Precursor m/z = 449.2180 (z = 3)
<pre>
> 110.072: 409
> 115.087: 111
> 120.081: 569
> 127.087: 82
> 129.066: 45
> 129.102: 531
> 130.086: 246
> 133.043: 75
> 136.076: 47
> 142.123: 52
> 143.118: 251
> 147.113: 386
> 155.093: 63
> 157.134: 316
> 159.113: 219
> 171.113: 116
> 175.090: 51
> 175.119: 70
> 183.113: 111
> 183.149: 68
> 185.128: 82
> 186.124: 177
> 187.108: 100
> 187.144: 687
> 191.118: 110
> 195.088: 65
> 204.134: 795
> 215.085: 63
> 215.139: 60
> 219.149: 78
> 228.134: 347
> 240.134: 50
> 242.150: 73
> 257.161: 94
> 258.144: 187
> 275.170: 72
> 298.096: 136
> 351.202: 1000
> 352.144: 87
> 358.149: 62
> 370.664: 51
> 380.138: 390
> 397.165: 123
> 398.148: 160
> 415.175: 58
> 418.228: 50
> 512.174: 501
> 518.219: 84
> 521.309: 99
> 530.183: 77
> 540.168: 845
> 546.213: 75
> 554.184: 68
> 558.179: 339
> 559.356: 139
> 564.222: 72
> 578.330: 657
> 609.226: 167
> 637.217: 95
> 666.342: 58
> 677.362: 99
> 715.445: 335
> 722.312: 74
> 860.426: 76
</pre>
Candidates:
- EMHC[Carbamidomethyl]PLGAVFGK	99%
PTMs: carbamidomethylation on C4
Chemical formula: C59H92N16O16S2
Precursor mass error: +0.2 ppm
Intensity explained: 62%
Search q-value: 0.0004
Protein: E3 ubiquitin-protein ligase (LOC118264759, A0A2H1VK71)
Position in protein: 106-117
Fragment matches:
110.072 Imm-H
120.081 Imm-F
129.066 int(GA)
129.102 y1-H2O
130.086 y1-NH3
133.043 Imm-C(cam)
143.118 int(LG-CO)
147.113 y1
171.113 int(LG)
186.124 y2-H2O
187.108 y2-NH3
204.134 y2
228.134 int(GAV)
242.150 int(LGA)
298.096 int(HC[Carbamidomethyl])
351.202 y3
380.138 b3-H2O
398.148 b3
521.309 y5
530.183 a4
540.168 b4-H2O
558.179 b4
578.330 y6
637.217 b5-H2O

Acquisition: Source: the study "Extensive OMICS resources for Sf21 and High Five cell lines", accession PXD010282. Species listed for the study: Spodoptera frugiperda and Trichoplusia ni. Conditions of this sample: strain: Sf21; material: cells; extract: tryptic peptides, high pH reversed-phase prefractionated; method: MaxQuant Andromeda peak list, HCD FTMS. Enzymatic digestion was performed using trypsin. The peak lists were processed by MaxQuant, which moves fragments of known charge to their 1+ m/z.